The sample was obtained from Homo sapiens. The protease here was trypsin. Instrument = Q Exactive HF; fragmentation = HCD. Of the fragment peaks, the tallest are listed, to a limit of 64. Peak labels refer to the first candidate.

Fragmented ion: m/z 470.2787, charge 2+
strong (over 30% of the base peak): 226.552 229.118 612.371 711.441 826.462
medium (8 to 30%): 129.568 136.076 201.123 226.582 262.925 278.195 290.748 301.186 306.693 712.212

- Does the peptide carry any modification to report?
  No, none to report.

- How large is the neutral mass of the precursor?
  938.543 Da, obtained as 2 × (m/z − 1.00728).

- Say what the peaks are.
  201.123 = a2 | 229.118 = b2 | 301.186 = y3 | 306.693 = y6++ | 612.371 = y6 | 711.441 = y7 | 826.462 = y8

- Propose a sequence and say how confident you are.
    IDVPTLGPK (99%)

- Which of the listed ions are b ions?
  b2.

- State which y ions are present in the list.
  y3, y6, y7 and y8.